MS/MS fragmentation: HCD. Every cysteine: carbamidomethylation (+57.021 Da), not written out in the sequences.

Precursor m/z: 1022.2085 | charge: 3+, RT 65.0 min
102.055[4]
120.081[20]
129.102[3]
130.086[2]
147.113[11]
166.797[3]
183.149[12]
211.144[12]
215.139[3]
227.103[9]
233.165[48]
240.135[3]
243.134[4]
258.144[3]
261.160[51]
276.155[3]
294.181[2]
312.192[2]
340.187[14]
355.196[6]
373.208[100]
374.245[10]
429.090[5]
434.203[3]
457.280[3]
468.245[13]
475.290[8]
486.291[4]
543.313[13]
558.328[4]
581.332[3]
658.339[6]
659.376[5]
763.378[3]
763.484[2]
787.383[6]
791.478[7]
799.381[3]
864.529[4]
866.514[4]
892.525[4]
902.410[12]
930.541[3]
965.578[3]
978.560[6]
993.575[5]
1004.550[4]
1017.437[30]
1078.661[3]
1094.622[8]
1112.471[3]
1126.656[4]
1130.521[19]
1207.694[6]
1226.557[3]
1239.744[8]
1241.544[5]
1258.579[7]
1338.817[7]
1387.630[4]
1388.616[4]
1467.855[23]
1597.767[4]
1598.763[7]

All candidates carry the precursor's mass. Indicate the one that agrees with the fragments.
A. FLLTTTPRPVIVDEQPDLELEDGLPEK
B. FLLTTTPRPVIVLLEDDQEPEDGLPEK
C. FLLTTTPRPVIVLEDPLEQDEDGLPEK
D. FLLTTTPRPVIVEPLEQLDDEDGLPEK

Candidate D, FLLTTTPRPVIVEPLEQLDDEDGLPEK. Matching b and y ions: 14 for A, 14 for B, 15 for C and 22 for D.

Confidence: 99%
Marked peaks: 102.055 imm E, 120.081 imm F, 129.102 y1-H2O, 130.086 y1-NH3, 147.113 y1, 183.149 PL-CO internal, 211.144 PL internal, 215.139 LT internal, 227.103 EP internal, 233.165 a2, 243.134 LE internal, 258.144 y2-H2O, 261.160 b2, 276.155 y2, 340.187 EPL internal, 355.196 y3-H2O, 373.208 y3, 374.245 b3, 457.280 b4-H2O, 468.245 PLEQ internal, 475.290 b4, 486.291 y4, 543.313 y5, 558.328 b5-H2O, 581.332 PLEQL internal, 658.339 y6, 659.376 b6-H2O, 787.383 y7, 799.381 y14(2+), 902.410 y8, 930.541 b8, 1017.437 y9, 1126.656 b10, 1130.521 y10, 1239.744 b11, 1241.544 y11-NH3, 1258.579 y11, 1338.817 b12, 1387.630 y12, 1467.855 b13, 1597.767 y14, 1598.763 y14 M+1